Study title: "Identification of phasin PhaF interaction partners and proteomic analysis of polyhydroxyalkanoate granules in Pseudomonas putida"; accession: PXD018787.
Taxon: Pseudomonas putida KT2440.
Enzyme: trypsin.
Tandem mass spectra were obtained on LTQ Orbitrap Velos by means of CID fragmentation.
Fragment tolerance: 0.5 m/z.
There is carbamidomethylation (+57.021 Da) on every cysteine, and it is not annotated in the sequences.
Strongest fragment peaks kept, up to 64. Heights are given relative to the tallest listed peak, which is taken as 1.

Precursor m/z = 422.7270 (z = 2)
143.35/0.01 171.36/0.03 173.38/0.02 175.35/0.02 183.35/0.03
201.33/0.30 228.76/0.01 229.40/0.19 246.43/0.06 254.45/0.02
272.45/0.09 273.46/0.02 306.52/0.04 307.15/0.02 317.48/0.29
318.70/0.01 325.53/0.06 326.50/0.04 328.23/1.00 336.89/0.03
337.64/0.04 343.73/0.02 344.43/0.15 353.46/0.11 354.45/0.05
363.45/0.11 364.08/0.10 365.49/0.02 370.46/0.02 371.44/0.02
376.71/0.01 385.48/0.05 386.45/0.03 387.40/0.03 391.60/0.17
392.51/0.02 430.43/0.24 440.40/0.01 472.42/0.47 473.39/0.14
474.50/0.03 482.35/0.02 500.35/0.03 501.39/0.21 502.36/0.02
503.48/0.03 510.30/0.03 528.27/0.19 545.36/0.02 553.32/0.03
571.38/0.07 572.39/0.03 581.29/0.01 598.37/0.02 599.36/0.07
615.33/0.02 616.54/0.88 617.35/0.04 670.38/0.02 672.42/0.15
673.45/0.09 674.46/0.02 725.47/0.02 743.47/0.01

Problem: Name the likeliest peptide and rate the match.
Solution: DLDALAAR
Confidence: 0.98
Competing matches: none close

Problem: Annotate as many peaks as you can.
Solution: 616.54 is y6, 201.33 is a2, 317.48 is y3, 430.43 is y4, 501.39 is y5, 528.27 is b5, 229.40 is b2, 344.43 is b3, 246.43 is y2, 617.35 is y6 M+1, 510.30 is b5-H2O, 387.40 is a4, 502.36 is y5 M+1